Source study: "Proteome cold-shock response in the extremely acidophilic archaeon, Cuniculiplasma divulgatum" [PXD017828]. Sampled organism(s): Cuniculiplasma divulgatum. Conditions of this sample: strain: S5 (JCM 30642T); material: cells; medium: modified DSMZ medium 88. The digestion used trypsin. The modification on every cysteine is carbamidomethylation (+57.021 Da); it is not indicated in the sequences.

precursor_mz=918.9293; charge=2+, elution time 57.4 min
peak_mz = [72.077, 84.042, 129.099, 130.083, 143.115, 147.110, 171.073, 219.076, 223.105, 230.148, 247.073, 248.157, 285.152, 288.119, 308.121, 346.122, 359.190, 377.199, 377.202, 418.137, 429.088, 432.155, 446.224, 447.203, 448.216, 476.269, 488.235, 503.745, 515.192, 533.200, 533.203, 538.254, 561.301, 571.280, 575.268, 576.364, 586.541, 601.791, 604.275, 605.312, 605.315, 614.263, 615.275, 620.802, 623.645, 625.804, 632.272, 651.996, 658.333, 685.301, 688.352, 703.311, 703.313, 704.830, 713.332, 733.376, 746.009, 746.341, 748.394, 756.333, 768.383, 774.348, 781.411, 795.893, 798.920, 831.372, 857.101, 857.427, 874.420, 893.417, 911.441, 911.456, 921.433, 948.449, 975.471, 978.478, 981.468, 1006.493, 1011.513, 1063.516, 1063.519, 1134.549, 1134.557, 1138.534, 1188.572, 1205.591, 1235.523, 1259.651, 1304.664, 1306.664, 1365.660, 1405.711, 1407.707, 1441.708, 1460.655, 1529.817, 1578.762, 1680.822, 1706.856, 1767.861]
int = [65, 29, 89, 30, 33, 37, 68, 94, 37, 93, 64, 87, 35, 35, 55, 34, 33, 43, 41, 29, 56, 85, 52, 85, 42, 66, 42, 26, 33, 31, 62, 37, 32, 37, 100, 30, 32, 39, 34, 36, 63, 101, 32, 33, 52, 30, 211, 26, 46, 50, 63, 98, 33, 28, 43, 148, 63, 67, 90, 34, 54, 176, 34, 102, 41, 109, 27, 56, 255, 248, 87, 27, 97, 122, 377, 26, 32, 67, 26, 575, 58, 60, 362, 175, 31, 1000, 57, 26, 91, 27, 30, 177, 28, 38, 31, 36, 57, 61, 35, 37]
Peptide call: DMGQTVAAGLCQEVETK
How sure: 0.99
Not ruled out: n/a
PTMs: only the fixed ones
Theoretical neutral mass: 1835.8393 Da
Mass error: +2.6 ppm
Intensity explained: 50%
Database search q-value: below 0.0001
From protein: Elongation factor 1-alpha (tuf, A0A1N5VKZ6)
Neutral mass: 1835.844 Da
Residues the ladder does not order: D1-M2, G3-Q4, T16-K17
Fragment ions: 219.076 -> a2; 230.148 -> y2-H2O; 247.073 -> b2; 248.157 -> y2; 359.190 -> y3-H2O; 377.202 -> y3; 432.155 -> b4; 476.269 -> y4; 503.745 -> y8^2+; 515.192 -> b5-H2O; 533.203 -> b5; 604.275 -> a6; 605.315 -> y5; 614.263 -> b6-H2O; 632.272 -> b6; 685.301 -> b7-H2O; 703.311 -> b7; 733.376 -> y6; 756.333 -> b8-H2O; 774.348 -> b8; 795.893 -> y15^2+; 831.372 -> b9; 893.417 -> y7; 1006.493 -> y8; 1063.516 -> y9; 1134.549 -> y10; 1188.572 -> y11-NH3; 1205.591 -> y11; 1304.664 -> y12; 1405.711 -> y13; 1460.655 -> b14